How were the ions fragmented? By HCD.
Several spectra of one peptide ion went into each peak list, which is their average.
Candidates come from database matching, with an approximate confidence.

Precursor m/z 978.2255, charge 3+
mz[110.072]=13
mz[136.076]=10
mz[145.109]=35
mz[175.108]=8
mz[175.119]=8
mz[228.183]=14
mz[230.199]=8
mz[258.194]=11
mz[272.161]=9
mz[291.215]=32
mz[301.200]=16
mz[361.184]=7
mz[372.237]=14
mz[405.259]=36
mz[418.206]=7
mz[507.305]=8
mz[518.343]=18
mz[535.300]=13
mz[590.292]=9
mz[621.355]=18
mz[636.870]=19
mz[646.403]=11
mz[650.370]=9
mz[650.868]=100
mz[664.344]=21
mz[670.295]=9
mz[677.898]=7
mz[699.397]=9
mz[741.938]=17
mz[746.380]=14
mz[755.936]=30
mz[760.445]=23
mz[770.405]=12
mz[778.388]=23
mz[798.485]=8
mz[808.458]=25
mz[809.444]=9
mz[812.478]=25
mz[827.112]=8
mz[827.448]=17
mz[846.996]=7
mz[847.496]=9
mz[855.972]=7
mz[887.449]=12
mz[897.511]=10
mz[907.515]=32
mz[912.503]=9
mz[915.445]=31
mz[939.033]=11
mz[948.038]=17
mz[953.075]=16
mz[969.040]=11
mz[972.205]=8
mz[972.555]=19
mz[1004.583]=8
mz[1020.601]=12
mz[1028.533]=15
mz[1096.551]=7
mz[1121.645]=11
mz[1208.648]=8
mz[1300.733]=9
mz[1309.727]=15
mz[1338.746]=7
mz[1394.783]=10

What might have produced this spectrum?
#1 (+144.10)-INYENHIK(+144.10)PIISTTLFNQLNK(+144.10): 99%

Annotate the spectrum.
291.215	y1 +K(+144.10)
405.259	y2 +N
518.343	y3 +L
646.403	y4 +Q
760.445	y5 +N
907.515	y6 +F
1020.601	y7 +L
1121.645	y8 +T
1309.727	y10 +ST
953.075	y14^2
258.194	b1 +(+144.10)-I
372.237	b2 +N
535.300	b3 +Y
664.344	b4 +E
778.388	b5 +N
915.445	b6 +H
1028.533	b7 +I
1300.733	b8 +K(+144.10)
650.868	b8^2
699.397	b9^2 +P
755.936	b10^2 +I
812.478	b11^2 +I
808.458	y13-17^2
846.996	b12-18^2
897.511	b13-18^2
948.038	b14-18^2
1004.583	b15-18^2
230.199	a1
507.305	a3
887.449	a6
972.555	parent-17^3
110.072	imm. H
136.076	imm. Y
145.109	intact tag
847.496	b12-18^2 13C

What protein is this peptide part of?
Aspartyl aminopeptidase (M18AAP, Q8I2J3), residues 173 to 193.

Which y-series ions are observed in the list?
y1, y2, y3, y4, y5, y6, y7, y8, y10 and y14.